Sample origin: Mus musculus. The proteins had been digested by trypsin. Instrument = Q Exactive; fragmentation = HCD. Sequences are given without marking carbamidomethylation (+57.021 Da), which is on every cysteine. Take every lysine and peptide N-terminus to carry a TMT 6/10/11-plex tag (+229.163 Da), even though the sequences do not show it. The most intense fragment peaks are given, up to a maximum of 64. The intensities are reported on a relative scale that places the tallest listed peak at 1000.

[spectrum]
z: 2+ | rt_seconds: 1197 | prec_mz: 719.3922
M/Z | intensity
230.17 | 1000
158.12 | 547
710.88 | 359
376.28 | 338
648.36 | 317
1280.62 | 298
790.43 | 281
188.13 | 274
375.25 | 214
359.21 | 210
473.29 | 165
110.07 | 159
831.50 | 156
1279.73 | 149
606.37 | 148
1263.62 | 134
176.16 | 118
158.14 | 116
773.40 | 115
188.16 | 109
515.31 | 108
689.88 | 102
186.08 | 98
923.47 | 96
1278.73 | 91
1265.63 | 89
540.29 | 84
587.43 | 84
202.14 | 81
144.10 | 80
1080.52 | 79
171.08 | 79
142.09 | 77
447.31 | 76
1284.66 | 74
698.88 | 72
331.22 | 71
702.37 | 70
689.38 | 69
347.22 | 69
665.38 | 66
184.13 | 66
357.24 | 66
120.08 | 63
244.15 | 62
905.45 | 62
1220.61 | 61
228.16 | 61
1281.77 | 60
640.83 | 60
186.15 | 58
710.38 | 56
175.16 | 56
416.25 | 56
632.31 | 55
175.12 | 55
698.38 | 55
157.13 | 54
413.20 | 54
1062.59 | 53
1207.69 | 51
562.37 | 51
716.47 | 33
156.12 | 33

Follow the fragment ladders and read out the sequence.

For the precursor at m/z 719.3922 in charge state 2+, the neutral mass is 1436.770 Da.

y ions, from the C-terminus, starting at water plus a proton (19.018):
y1 376.28: +357.26 = K(+229.16)
y2 447.31: +71.03 = A
y 665.38: +218.07 = tentatively A + M(+15.99), or M + S, order unknown
y 923.47: +258.09 = maybe E + E
Intact peptide (MH+) less the final y ion: 514.31 = tentatively E + R, or V + W, after taking off the terminal +229.16, order unknown

Take a proton (1.007) as the start and read the b series from the N-terminus:
b1 359.21: +358.20 = E with the terminal +229.16
b2 515.31: +156.10 = R
b4 773.40: +258.09 = maybe E + E
The last b ion falls 646.37 short of MH+ minus water, which corresponds to an unread stretch

These steps get as far as ER<258.09><218.07>AK, leaving the gaps open.

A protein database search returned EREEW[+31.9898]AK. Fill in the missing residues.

258.09 = EE (calculated 258.085)
218.07 = W[+31.9898] (calculated 218.069)
The whole peptide comes to 1436.767 Da, against 1436.770 measured.

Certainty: 0.90
Marked peaks: {"376.28": "y1", "447.31": "y2", "665.38": "y3", "923.47": "y5", "540.29": "y6^2+", "359.21": "b1", "515.31": "b2", "773.40": "b4", "648.36": "y3-17", "905.45": "y5-18", "331.22": "a1", "710.38": "precursor-18^2+", "710.88": "precursor-17^2+", "230.17": "whole tag"}